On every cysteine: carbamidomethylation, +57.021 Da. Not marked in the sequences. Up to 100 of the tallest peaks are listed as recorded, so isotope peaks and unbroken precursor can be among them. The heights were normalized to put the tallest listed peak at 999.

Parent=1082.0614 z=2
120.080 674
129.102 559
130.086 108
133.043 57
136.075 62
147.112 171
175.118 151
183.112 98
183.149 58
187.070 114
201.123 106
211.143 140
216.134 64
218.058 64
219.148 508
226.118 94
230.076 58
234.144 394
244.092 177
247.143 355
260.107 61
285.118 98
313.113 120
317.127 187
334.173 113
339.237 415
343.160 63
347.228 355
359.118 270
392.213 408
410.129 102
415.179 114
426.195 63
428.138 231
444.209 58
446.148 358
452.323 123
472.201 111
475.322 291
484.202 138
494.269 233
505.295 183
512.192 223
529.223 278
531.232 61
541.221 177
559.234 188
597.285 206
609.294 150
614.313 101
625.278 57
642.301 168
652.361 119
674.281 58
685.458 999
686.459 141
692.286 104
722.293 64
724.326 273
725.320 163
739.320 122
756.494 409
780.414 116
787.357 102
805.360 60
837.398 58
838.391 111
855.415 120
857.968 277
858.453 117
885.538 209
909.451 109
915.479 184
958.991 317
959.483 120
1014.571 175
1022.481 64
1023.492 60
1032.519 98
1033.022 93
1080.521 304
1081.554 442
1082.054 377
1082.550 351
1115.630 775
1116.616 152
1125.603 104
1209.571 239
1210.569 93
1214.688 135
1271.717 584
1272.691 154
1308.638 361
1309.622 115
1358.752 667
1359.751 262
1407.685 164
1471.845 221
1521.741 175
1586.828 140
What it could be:
* VFSN[Deamidated]GADLSGVTEEAPLKLSK, 90%
Modifications: deamidation on N4; Error: -1.1 ppm; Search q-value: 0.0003; Organism: Homo sapiens; Neutral mass: 2162.108 Da; Order taken from the database: G5-D7, P16-L17
Peak annotations: immonium F (120.080), y1-18 (129.102), y1-17 (130.086), y1 (147.112), LS-18 internal (183.112), PL-28 internal (183.149), AD internal (187.070), LS internal (201.123), PL internal (211.143), y2-18 (216.134), a2 (219.148), y2 (234.144), N[Deamidated]GA internal (244.092), b2 (247.143), b3 (334.173), PLK internal (339.237), y3 (347.228), N[Deamidated]GAD internal (359.118), PLKL internal (452.323), y4 (475.322), b7-18 (674.281), y6 (685.458), y6+i (686.459), b7 (692.286), y7 (756.494), b8-18 (787.357), b8 (805.360), y17^2 (857.968), y8 (885.538), y18^2 (915.479), y19^2 (958.991), y9 (1014.571), y20^2 (1032.519), y20^2+i (1033.022), p^2 (1082.054), p^2+i (1082.550), y10 (1115.630), y11 (1214.688), y12 (1271.717), y13 (1358.752), y13+i (1359.751), y14 (1471.845)

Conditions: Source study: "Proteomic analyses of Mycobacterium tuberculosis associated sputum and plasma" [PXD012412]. Species listed for the study: Mycobacterium tuberculosis and Homo sapiens. Recorded for this sample: extract: FASP tryptic digest. The peptides come from proteins digested with trypsin. Run on Q Exactive, fragmented with HCD.